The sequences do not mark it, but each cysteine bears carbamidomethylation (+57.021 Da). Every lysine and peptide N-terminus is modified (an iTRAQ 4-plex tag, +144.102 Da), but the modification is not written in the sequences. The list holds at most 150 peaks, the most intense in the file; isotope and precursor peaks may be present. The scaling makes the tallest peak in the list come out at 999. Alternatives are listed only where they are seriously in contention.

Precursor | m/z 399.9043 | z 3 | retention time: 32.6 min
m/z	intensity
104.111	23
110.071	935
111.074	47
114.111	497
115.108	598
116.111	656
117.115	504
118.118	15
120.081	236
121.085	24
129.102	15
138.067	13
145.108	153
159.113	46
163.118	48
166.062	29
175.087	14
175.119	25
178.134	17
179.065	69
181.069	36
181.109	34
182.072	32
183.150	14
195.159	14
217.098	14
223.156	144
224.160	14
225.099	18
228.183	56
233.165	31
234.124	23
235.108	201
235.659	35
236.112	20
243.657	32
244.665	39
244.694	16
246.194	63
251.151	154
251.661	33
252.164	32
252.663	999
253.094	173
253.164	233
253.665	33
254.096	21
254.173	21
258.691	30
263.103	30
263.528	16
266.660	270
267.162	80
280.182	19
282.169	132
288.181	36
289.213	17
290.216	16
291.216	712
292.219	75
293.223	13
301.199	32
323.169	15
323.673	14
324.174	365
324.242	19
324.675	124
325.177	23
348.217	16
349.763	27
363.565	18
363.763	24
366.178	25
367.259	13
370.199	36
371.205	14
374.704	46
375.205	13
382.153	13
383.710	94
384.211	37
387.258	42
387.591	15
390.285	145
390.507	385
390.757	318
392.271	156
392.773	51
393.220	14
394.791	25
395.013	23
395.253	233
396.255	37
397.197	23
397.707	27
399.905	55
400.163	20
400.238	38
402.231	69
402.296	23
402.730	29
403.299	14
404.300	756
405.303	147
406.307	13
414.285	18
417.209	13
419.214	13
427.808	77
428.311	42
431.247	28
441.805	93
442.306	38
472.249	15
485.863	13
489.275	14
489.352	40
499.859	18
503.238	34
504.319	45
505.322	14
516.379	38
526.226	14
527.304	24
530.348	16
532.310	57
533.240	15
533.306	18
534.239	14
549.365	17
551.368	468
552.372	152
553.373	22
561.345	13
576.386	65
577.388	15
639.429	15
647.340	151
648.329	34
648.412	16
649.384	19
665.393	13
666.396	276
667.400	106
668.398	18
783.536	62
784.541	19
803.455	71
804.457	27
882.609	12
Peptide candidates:
* HLHDFLK (99%)
Modified residues: only the fixed ones | Explained intensity: 66% | Bonds covered: 6 of 6 | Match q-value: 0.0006 | Protein match: Serine/threonine-protein phosphatase 4 regulatory subunit 1 (PPP4R1, Q8TF05) | Protein positions: 724-730 | Measured neutral mass: 1196.691 Da
Ions assigned:
291.216,y1
404.300,y2
551.368,y3
666.396,y4
803.455,y5
402.231,y5++
282.169,b1
395.253,b2
532.310,b3
266.660,b3++
647.340,b4
324.174,b4++
397.707,b5++
254.173,a1
367.259,a2
504.319,a3
399.905,parent+++
223.156,internal LH-CO
225.099,internal HD-CO
235.108,internal DF-CO
251.151,internal LH
253.094,internal HD
263.103,internal DF
366.178,internal LHD
400.163,internal HDF
110.071,imm. H
120.081,imm. F
145.108,intact tag
114.111,reporter
115.108,reporter
116.111,reporter
117.115,reporter
111.074,imm. H 13C
118.118,reporter 13C
121.085,imm. F 13C
224.160,internal LH-CO 13C
236.112,internal DF-CO 13C
254.096,internal HD 13C
267.162,b3++ 13C
292.219,y1 13C
293.223,y1 13C2
324.675,b4++ 13C
325.177,b4++ 13C2
396.255,b2 13C
400.238,parent+++ 13C
402.730,y5++ 13C
405.303,y2 13C
406.307,y2 13C2
505.322,a3 13C
533.306,b3 13C
552.372,y3 13C
553.373,y3 13C2
667.400,y4 13C
668.398,y4 13C2
804.457,y5 13C

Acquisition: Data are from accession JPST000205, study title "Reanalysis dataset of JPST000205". Taxonomy: Homo sapiens. The protease used was trypsin. What were the spectra measured on? LTQ Orbitrap Velos.